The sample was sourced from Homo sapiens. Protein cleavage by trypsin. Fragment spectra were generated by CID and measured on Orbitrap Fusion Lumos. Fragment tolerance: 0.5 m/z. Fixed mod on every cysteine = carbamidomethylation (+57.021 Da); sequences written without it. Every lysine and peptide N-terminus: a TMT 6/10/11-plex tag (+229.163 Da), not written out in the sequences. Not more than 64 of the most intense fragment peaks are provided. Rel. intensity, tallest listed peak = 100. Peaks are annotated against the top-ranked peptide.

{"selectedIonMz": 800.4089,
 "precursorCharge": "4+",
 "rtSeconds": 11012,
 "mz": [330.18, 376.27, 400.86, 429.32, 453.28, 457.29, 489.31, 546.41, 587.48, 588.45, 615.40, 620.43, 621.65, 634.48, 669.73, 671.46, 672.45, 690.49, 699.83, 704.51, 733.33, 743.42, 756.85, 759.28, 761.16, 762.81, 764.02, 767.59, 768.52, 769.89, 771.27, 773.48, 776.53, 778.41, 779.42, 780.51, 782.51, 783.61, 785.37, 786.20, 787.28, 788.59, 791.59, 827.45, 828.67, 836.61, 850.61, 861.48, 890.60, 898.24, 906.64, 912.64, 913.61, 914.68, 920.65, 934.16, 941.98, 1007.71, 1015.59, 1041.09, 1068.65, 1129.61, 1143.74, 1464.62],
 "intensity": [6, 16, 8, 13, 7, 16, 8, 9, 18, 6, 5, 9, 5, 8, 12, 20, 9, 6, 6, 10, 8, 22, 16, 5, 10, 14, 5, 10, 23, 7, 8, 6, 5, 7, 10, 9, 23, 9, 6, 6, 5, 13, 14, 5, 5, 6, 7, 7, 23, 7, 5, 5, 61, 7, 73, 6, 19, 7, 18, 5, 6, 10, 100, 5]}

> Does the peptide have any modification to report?
Yes, the peptide carries oxidation on M19.

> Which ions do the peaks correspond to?
m/z 376.27: y1 +K
m/z 489.31: y2 +L
m/z 546.41: y3 +G
m/z 690.49: y5 +GS
m/z 850.61: y6 +C
m/z 699.83: y10++
m/z 836.61: y12++ +WS
m/z 920.65: y14++ +PA
m/z 1143.74: y18++
m/z 429.32: b2 +QA
m/z 743.42: b6
m/z 913.61: b8 +GI
m/z 457.29: b8++
m/z 782.51: b7-H2O
m/z 330.18: a1
m/z 587.48: b10++ or a4
m/z 783.61: b7-H2O 13C
m/z 914.68: b8 13C

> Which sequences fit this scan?
#1 QASVGAGIPYSVPAWSCQM[Oxidation]ICGSGLK: confident

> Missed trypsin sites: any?
Missed cleavages: none.